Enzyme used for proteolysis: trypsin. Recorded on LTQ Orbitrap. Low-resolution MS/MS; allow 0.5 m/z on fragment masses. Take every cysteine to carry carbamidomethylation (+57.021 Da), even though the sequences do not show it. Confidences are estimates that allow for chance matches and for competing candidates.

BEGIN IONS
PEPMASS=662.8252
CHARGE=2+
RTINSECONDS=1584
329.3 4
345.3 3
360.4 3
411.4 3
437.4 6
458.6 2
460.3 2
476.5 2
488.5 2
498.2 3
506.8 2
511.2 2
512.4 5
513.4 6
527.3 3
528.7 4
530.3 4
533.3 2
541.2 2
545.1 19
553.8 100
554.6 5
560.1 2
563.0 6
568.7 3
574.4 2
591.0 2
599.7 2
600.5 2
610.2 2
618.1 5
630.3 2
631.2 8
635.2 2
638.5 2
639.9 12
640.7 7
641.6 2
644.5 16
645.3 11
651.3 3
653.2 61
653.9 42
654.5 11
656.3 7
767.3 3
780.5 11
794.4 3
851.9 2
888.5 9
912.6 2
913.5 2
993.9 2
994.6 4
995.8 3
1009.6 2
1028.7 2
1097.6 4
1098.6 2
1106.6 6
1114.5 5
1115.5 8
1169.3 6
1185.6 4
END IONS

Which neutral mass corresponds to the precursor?
1323.636 Da, which is the difference m/z − 1.00728 multiplied by 2.

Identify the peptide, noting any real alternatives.
AFPNTYGHPLAH [confident]

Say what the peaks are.
437.4: y4, 513.4: b5-18, 545.1: y10-18^2, 553.8: y10^2, 574.4: y5, 631.2: y6, 653.9: precursor-18^2, 794.4: y7, 888.5: b8, 1009.6: y9, 1106.6: y10

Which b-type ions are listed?
b8.

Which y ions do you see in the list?
y4, y5, y6, y7, y9 and y10.

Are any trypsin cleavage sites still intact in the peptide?
The peptide contains none.